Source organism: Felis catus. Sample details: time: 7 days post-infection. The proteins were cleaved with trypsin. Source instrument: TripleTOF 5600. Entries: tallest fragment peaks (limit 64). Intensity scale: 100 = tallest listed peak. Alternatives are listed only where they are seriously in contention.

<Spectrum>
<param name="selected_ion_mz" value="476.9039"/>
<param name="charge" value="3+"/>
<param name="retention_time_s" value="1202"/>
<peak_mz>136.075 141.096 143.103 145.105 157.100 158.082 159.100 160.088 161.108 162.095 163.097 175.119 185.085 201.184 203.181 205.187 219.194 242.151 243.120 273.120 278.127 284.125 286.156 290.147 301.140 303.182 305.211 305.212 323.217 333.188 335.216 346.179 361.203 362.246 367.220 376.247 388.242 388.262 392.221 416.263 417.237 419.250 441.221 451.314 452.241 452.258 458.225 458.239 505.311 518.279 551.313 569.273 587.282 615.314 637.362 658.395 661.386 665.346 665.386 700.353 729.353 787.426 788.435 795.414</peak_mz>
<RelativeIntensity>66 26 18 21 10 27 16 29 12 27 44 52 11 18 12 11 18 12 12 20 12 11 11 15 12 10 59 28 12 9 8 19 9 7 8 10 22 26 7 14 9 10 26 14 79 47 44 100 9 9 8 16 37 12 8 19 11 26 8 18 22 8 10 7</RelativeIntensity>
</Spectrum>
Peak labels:
  175.119 y1
  290.147 y2
  458.239 y4
  587.282 y5
  700.353 y6
  452.241 b1
  615.314 b2
  729.353 b3
  273.120 y2-NH3
  569.273 y5-H2O
  551.313 b2-CH4SO
  284.125 int. PAD
  136.075 immonium Y
  305.212 whole tag
Match: (+304.21)-M(+15.99)YNIEPADR 99%
Molecular formula: C54[13C]7H97N16[15N]O20S | Calculated mass: 1427.7022 Da | Precursor mass error: -8.6 ppm | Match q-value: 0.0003 | Protein match: Ubiquitin-activating enzyme E1 C-terminal domain-containing protein (UBA6, A0ABI7XLC8) | Location: 872-880 | Protein's organism: Felis catus